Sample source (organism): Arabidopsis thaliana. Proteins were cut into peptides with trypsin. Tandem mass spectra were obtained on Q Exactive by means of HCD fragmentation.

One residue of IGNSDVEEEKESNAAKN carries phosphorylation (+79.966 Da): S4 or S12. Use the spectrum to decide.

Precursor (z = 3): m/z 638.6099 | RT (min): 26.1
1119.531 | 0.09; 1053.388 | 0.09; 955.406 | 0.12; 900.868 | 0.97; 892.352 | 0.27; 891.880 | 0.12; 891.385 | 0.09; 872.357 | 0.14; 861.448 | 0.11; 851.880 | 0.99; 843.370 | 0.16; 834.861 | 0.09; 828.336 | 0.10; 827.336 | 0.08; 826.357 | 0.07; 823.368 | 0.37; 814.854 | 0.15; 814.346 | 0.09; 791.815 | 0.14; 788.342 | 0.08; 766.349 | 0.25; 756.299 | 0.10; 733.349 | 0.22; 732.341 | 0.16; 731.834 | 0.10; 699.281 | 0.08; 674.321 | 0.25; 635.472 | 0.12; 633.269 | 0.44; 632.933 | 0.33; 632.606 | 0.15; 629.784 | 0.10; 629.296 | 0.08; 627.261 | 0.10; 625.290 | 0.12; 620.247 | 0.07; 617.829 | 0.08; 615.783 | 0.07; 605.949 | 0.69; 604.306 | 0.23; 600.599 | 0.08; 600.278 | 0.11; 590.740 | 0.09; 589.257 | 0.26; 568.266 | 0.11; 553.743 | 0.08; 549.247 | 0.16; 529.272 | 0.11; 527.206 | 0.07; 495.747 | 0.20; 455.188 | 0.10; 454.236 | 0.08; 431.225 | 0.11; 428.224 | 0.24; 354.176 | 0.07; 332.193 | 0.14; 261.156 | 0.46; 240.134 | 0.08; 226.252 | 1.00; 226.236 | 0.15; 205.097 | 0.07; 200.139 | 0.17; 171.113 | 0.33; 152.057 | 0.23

Modification at S4 explains y6 at 604.306, y12++ at 674.321 and y7 at 733.349; modification at S12 does not. It is on S4, making the peptide IGNS(ph)DVEEEKESNAAKN.

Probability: 99%
Explained peaks: 851.880 = y16-H3PO4++ | 900.868 = y16++ | 605.949 = parent-H3PO4+++ | 261.156 = y2 | 633.269 = parent-NH3+++ 13C | 823.368 = y15-H3PO4++ | 171.113 = b2 | 632.933 = parent-NH3+++ | 892.352 = y16-NH3++ | 674.321 = y12++ | 766.349 = y14-H3PO4++ | 604.306 = y6 | 733.349 = y7 | 495.747 = y9++ | 200.139 = internal AK | 732.341 = y13++ 13C | 632.606 = parent-H2O+++ | 872.357 = y15++ | 791.815 = b14++ | 332.193 = y3 | 891.880 = b16++ 13C | 955.406 = b9-H3PO4 | 431.225 = y8++ | 861.448 = y8 | 756.299 = b13++ | 731.834 = y13++ | 1119.531 = y10 | 1053.388 = b9 | 891.385 = b16++ | 827.336 = b15++ | 699.281 = b12++ | 615.783 = y11-H2O++ | 354.176 = b4-H3PO4 | 826.357 = b8-H3PO4